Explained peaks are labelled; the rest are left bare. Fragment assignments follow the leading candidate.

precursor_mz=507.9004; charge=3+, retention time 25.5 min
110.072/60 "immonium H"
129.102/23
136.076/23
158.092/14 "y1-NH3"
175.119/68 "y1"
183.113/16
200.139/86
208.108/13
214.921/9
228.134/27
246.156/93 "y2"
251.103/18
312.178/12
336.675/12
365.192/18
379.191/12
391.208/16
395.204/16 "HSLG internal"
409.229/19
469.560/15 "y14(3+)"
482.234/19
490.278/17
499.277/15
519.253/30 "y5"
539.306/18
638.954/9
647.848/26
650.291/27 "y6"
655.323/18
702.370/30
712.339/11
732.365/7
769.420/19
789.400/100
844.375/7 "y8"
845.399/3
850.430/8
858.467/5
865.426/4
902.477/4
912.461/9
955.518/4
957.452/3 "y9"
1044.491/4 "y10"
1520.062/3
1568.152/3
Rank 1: DPGAHSLGHMGTDAR
Match probability: 99%
PTMs: none; Elemental formula: C61H96N22O22S; Theoretical neutral mass: 1520.6790 Da; Share of listed intensity explained: 35%; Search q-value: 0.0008; From protein: Transcription factor 20 (Tcf20, Q9EPQ8); Position in protein: 908-922; Organism: Mus musculus; Measured neutral mass: 1520.679 Da; Residues whose order the peaks leave open: P2-H5, G8-H9, G11-D13

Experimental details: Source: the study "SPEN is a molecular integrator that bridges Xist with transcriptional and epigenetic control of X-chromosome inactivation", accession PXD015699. The sample is from Mus musculus. Recorded for this sample: material: nuclear extract; extract: GFP-trap immunoprecipitate. Proteolysis: trypsin. Data were collected with HCD fragmentation on Q Exactive HF-X.